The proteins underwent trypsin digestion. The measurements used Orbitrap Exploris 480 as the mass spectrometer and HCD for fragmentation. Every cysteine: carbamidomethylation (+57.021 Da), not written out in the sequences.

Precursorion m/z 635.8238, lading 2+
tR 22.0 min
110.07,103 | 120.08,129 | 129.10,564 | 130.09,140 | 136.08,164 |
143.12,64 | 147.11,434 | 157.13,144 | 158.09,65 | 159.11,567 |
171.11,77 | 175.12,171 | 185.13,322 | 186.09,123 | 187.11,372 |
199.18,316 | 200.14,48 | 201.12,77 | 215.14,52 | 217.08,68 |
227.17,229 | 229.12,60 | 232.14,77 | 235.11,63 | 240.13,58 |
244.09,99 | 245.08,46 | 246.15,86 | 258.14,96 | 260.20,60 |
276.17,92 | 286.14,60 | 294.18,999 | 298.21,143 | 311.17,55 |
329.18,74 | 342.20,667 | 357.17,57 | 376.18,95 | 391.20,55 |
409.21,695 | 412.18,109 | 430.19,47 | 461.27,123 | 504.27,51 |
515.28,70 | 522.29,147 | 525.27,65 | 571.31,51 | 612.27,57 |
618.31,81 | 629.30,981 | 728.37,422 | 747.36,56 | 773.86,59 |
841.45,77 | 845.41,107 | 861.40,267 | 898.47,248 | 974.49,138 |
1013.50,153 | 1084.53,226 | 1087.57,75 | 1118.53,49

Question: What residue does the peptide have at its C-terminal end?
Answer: Arginine, symbol R.

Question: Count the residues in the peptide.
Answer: The peptide is 13 residues long.

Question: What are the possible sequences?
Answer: SVADGIVPGNEGR
Estimated confidence: 0.99

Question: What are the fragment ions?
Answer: y6 629.30; a2 159.11; y7 728.37; b2 187.11; y9 898.47; y11 1084.53; y1 175.12; y10 1013.50; b5-H2O 412.18; internal-ADG 244.09; b3 258.14; y8 841.45; y2 232.14; y1-NH3 158.09; b6-H2O 525.27; internal-VAD 286.14; b3-H2O 240.13; internal-ADGI 357.17; y6-NH3 612.27; b5 430.19

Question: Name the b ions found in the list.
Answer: b2, b3 and b5.

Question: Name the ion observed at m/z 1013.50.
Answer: The peak at m/z 1013.50 is y10: the last 10 residues (DGIVPGNEGR), charge 1+.

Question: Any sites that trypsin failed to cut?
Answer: None present.

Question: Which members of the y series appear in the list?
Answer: y1, y2, y6, y7, y8, y9, y10 and y11.